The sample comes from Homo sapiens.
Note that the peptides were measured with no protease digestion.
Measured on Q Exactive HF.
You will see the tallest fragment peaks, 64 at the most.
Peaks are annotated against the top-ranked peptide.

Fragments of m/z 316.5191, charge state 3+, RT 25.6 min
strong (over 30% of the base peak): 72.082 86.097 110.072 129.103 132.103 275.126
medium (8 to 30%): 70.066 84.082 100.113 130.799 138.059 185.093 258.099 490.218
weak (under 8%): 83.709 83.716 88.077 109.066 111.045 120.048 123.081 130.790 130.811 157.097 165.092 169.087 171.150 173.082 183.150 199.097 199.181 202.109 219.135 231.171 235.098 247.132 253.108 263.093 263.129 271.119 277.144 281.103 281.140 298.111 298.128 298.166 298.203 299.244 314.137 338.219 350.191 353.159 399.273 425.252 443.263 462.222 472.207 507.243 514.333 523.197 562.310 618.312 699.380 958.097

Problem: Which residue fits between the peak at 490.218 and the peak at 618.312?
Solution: Gap of 128.094 observed, consistent with residue mass 128.095 for lysine (K).

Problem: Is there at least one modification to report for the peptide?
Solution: No, none to report.

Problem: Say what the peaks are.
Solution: y(1) (132.103), y(2) (231.171), b(2) (275.126), b(5) (490.218), b(6) (618.312), b(5)-18 (472.207), b(7)-18^2+ (350.191), a(2) (247.132), a(5) (462.222), int. HSGA (353.159), V immonium (72.082), K-17 immonium (84.082), L/I immonium (86.097), H immonium (110.072)

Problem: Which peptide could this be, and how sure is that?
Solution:
  HHSGAKVVL - 0.99

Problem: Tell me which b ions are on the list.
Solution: b2, b5 and b6.

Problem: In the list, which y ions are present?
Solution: y1 and y2.